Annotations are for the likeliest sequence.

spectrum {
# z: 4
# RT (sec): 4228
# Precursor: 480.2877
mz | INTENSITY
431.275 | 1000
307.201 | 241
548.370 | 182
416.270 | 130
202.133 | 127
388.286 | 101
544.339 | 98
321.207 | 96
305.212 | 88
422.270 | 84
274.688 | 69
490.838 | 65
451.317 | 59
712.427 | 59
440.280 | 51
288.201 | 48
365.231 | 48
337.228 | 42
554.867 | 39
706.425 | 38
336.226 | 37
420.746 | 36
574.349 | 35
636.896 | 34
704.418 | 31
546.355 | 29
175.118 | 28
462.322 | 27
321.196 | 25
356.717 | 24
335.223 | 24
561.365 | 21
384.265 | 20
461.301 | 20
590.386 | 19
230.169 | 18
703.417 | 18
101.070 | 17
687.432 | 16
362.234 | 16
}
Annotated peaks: 451.317 = y1 +K[+304.2071], 548.370 = y2 +P, 274.688 = y2++, 490.838 = y3++ +K[+304.2071], 554.867 = y4++ +Q, 590.386 = y5++ +A, 362.234 = b1 +[+304.2071]-G, 546.355 = y4-NH3++, 544.339 = b3-H3PO4, 712.427 = b5-H3PO4, 636.896 = b7-H3PO4++, 101.070 = imm Q, 305.212 = intact tag
Proposed peptides:
1) [+304.2071]-GLS[+79.9663]PAQK[+304.2071]PK[+304.2071] - 0.99
Modified residues: a TMTpro tag on the N-terminus, phosphorylation on S3, a TMTpro tag on K7 and a TMTpro tag on K9; Elemental formula: C65[13C]21H148N15[15N]6O24P; Precursor mass error: -2.8 ppm; Share of listed intensity explained: 25%; Cleavages seen: 6 of 8; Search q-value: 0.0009

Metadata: The sample: fraction: 1. Proteolysis: trypsin. MS2 fragmentation method: HCD.